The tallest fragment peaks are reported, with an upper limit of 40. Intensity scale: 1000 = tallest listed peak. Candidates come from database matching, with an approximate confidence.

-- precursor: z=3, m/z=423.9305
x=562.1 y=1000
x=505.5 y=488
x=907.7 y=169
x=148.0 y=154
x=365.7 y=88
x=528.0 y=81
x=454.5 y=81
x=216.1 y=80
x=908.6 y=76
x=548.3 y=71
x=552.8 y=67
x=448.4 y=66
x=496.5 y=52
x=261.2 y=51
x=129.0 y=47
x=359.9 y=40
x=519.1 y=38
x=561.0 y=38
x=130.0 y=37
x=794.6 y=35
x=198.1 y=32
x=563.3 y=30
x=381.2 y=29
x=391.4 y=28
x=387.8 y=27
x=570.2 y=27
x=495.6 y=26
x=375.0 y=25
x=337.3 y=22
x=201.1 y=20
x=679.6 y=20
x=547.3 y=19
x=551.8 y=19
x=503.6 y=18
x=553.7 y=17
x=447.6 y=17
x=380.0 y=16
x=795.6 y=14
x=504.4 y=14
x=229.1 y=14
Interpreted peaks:
ion	m/z
y1 +E	148.0
y2 +I	261.2
y9²⁺	528.0
b2 +SK	216.1
b7²⁺	391.4
b9²⁺ +LD	505.5
b10²⁺ +I	562.1
b2-H2O	198.1
Leading candidate: SKPKKVLLDIE
Reliability: 0.99
Mods: none | Chemical formula: C58H104N14O17 | Theoretical neutral mass: 1268.7704 Da | Precursor mass error: -0.6 ppm | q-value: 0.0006 | Protein match: Ribosome-associated protein oga1 (oga1, O42914) | Species: Schizosaccharomyces pombe

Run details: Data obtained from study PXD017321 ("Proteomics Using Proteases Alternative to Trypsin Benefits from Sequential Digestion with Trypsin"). Source species: Schizosaccharomyces pombe OY26. Sample conditions: strain: oy26; material: whole cell lysate; extract: in-gel digest with GluC. The protease here was Glu-C. Instrument: LTQ Orbitrap Elite (fragmentation by CID). MS2 resolution: low (0.5 m/z tolerance).